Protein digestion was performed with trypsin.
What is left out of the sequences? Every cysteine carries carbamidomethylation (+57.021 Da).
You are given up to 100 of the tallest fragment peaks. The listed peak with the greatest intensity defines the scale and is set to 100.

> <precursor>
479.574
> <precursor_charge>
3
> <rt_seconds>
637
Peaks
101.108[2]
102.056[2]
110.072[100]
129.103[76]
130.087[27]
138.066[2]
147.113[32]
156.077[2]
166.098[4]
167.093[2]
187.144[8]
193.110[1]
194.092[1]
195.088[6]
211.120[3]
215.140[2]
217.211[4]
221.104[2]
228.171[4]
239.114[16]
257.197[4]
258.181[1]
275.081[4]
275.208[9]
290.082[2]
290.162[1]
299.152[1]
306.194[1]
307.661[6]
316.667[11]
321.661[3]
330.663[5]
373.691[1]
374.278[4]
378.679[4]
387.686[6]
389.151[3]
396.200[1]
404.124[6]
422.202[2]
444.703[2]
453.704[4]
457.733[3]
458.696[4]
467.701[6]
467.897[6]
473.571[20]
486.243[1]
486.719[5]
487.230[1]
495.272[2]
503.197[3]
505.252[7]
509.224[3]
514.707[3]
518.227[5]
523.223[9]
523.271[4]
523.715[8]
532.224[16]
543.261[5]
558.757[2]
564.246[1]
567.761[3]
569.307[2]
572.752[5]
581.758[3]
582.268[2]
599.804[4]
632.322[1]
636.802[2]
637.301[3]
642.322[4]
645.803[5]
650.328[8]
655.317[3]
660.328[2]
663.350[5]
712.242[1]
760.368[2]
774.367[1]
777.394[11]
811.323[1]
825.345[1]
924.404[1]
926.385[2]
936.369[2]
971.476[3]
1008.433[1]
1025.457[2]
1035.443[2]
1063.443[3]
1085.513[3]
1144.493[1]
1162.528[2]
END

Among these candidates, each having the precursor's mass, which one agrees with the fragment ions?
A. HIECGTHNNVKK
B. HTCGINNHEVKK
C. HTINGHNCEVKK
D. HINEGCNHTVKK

The answer is C. Ion matches (b and y): 9 for A, 12 for B, 23 for C and 10 for D.

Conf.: 99%
Explained peaks: y1 = 147.113; y2 = 275.208; y3 = 374.278; y5 = 663.350; y6 = 777.394; y7 2+ = 457.733; y8 = 971.476; y8 2+ = 486.243; y9 = 1085.513; y9 2+ = 543.261; y10 2+ = 599.804; y11 2+ = 650.328; b2 = 239.114; b5 = 523.271; b6 = 660.328; b6 2+ = 330.663; b7 = 774.367; b7 2+ = 387.686; b8 2+ = 467.701; b9 = 1063.443; b9 2+ = 532.224; b10 2+ = 581.758; b11 2+ = 645.803; y1-H2O = 129.103; y1-NH3 = 130.087; y2-H2O = 257.197; y2-NH3 = 258.181; y6-NH3 = 760.368; b2-H2O = 221.104; b5-H2O = 505.252; b6-H2O = 642.322; b6-H2O 2+ = 321.661; b7-H2O 2+ = 378.679; b8-H2O 2+ = 458.696; b9-H2O 2+ = 523.223; b9-NH3 2+ = 523.715; b10-H2O = 1144.493; b10-H2O 2+ = 572.752; b11-H2O 2+ = 636.802; b11-NH3 2+ = 637.301; a2 = 211.120; a5 = 495.272; a9 = 1035.443; parent-H2O 3+ = 473.571; internal-GH-CO = 167.093; internal-TI-CO = 187.144; internal-GH = 195.088; internal-TI = 215.140; internal-VK = 228.171; internal-NC = 275.081; internal-CE = 290.082; internal-CEV = 389.151; internal-NCE = 404.124; internal-NCEV = 503.197; imm(K) = 101.108; imm(E) = 102.056; imm(H) = 110.072